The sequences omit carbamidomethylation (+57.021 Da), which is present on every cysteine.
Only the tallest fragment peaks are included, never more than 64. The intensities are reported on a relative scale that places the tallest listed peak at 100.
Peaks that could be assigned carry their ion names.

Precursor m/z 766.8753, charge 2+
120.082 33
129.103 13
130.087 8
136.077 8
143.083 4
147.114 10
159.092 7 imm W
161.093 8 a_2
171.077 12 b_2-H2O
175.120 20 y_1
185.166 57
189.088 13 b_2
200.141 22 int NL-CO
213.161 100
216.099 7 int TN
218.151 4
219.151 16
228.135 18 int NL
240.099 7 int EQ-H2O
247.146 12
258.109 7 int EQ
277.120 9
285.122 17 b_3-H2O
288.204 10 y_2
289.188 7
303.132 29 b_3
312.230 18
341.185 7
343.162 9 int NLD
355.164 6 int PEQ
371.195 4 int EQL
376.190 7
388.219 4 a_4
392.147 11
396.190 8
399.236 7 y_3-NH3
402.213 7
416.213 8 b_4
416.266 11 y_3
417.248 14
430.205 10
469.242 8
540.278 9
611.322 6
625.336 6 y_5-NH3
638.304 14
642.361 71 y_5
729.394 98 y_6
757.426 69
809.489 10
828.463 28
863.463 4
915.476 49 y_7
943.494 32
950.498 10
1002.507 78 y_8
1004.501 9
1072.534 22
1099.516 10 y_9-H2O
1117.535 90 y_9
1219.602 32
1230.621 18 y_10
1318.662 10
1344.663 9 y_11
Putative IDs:
  STNLDSWSPEQLR: very strong, 99%
Monoisotopic mass: 1531.7267 Da
Precursor neutral mass: 1531.736 Da
Residues whose order the peaks leave open: S1-T2, P9-E10

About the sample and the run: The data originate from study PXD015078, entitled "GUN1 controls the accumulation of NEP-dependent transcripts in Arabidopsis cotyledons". Sample species: Arabidopsis thaliana. The proteins had been digested by trypsin. The peptides were measured on Q Exactive.